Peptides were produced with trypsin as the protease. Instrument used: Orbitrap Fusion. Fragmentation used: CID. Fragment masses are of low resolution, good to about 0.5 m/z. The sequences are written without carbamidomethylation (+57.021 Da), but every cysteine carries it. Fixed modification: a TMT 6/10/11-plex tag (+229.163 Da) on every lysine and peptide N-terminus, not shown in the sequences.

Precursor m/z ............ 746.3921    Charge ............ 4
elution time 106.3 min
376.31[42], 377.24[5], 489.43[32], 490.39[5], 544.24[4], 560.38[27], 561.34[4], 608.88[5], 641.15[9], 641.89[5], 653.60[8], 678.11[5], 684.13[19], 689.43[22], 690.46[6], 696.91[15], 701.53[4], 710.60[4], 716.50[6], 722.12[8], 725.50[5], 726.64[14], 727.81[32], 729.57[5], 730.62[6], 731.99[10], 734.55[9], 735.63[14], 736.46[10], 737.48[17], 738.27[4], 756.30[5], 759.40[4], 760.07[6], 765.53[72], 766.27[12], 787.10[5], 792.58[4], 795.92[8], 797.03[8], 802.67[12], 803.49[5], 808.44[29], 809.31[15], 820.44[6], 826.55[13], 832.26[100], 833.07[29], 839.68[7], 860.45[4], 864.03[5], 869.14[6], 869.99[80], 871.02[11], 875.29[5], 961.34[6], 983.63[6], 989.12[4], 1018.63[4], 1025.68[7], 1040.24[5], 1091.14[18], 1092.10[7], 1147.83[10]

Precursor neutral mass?
From (m/z − 1.00728) × 4 we get 2981.539 Da.

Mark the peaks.
| m/z | ion |
|---|---|
| 376.31 | y1 +K |
| 489.43 | y2 +L |
| 560.38 | y3 +A |
| 689.43 | y4 +E |
| 802.67 | y5 +I |
| 795.92 | y10^2+ |
| 839.68 | y11^2+ +S |
| 875.29 | y12^2+ +A |
| 1018.63 | b7 |
| 653.60 | b10^2+ +SEA |
| 696.91 | b11^2+ +S |
| 725.50 | b12^2+ +G |
| 1025.68 | b15^2+ +NKE |
| 1091.14 | b16^2+ +M |
| 1147.83 | b17^2+ +I |
| 832.26 | y19^3+ or b5 |
| 377.24 | y1 isotope |
| 490.39 | y2 isotope |
| 561.34 | y3 isotope |
| 690.46 | y4 isotope |
| 803.49 | y5 isotope |

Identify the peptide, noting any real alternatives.
QMQNTGESEASGNKEMIEALK [0.99]

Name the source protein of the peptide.
Interferon-induced protein with tetratricopeptide repeats 3 (IFIT3, O14879), residues 291 to 311.

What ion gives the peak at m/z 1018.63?
The peak at m/z 1018.63 is assigned to b7, which represents the first 7 residues (QMQNTGE), charge 1+.

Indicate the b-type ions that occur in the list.
b7, b10, b11, b12, b15, b16 and b17.